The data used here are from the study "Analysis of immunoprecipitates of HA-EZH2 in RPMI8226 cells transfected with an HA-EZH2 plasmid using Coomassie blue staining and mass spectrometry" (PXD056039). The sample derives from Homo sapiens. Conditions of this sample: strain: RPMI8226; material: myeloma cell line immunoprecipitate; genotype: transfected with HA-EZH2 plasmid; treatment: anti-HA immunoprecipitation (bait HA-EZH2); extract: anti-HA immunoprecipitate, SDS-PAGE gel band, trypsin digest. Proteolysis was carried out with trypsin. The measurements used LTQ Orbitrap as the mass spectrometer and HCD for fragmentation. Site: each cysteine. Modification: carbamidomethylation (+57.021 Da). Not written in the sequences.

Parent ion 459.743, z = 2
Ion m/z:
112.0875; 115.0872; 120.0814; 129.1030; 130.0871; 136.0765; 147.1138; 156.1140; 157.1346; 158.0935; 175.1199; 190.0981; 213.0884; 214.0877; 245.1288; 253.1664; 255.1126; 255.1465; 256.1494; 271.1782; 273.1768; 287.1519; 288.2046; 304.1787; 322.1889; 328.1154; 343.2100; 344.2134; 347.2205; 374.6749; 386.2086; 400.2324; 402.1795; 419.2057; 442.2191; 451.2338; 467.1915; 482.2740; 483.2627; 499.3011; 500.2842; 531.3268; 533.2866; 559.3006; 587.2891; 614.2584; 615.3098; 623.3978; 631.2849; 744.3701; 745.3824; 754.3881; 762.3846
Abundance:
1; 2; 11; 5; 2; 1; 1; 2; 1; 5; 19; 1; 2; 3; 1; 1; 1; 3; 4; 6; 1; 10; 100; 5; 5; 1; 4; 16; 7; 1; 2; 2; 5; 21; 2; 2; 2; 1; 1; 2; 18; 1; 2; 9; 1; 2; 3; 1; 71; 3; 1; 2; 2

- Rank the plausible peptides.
  FRDPDLR
ID confidence: 0.99

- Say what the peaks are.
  [(112.09, "immonium R-17"), (120.08, "immonium F"), (158.09, "y1-17"), (175.12, "y1"), (213.09, "internal DP"), (271.18, "y2-17"), (287.15, "b2-17"), (288.20, "y2"), (304.18, "b2"), (328.12, "internal DPD"), (386.21, "y6^2"), (402.18, "b3-17"), (419.21, "b3"), (451.23, "precursor-17^2"), (482.27, "y4-18"), (483.26, "y4-17"), (500.28, "y4"), (614.26, "b5-17"), (615.31, "y5"), (631.28, "b5"), (744.37, "b6"), (754.39, "y6-17")]